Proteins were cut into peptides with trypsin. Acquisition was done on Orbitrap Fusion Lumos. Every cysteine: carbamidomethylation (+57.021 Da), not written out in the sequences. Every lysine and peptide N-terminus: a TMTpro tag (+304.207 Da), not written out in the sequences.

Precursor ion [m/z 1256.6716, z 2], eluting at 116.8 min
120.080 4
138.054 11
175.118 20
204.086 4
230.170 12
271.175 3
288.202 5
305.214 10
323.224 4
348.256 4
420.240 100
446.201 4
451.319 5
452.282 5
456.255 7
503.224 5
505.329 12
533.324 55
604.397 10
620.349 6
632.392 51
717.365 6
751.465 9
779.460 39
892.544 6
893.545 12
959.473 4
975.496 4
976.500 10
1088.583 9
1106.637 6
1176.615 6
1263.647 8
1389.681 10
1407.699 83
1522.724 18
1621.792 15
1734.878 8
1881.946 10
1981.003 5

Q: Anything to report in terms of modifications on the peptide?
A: No reportable modification.

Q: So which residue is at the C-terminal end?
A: Arginine, symbol R.

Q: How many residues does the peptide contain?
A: The peptide has 21 residues.

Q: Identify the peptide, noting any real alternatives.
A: DIVFLVDGSSSLGPSNFNAIR
Estimated probability: 99%
Other contenders: -

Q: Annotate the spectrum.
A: 175.118 y1 | 288.202 y2 | 620.349 y5 | 975.496 y9 | 1088.583 y10 | 420.240 b1 | 533.324 b2 | 632.392 b3 | 779.460 b4 | 892.544 b5 | 1106.637 b7 | 271.175 y2-NH3 | 456.255 y4-NH3 | 717.365 y6-NH3 | 1389.681 y14-NH3 | 505.329 a2 | 604.397 a3 | 751.465 a4 | 446.201 PSNF internal | 120.080 imm(F) | 305.214 cleaved tag

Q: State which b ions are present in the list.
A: b1, b2, b3, b4, b5 and b7.

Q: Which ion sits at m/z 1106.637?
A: The peak at m/z 1106.637 is the ion b7, which here means the first 7 residues (DIVFLVD), charge 1+.

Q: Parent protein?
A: Collagen alpha-3(VI) chain (Col6a3, E9PWQ3), residues 444 to 464.